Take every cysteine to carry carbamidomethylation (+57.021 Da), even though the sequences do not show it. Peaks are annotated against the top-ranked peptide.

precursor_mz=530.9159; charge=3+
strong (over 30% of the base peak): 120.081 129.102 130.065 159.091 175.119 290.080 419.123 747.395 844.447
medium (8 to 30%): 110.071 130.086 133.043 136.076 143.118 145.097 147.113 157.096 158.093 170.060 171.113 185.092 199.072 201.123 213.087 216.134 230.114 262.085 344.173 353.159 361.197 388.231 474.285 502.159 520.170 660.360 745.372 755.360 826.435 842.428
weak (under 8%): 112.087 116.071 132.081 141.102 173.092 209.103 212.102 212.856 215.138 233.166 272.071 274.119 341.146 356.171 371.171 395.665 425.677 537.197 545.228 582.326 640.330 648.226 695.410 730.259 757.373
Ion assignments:
112.087 imm. R-17
133.043 a1
157.096 int. PS-28
158.093 y1-17
159.091 imm. W
175.119 y1
185.092 int. PS
212.102 int. TQ-18
230.114 int. TQ
262.085 a2
272.071 b2-18
274.119 int. SW
290.080 b2
344.173 y2-17
353.159 int. PSW-18
361.197 y2
371.171 int. PSW
419.123 b3
474.285 y3
502.159 b4-18
520.170 b4
648.226 b5
660.360 y4
747.395 y5
826.435 y6-18
844.447 y6
Matches:
- CEETQVPSWLWR - 0.99
PTMs: only the fixed ones | Theoretical neutral mass: 1589.7297 Da | Mass error: -2.4 ppm | Matched intensity: 49% | Cleavages seen: 10 of 11 | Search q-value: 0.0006 | Order not fixed by the main ion series: C1-E2

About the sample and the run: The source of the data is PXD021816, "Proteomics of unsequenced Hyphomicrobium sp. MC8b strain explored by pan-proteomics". Organism: Hyphomicrobium sp. MC8b. The proteins underwent trypsin digestion. Data acquired on Q Exactive HF.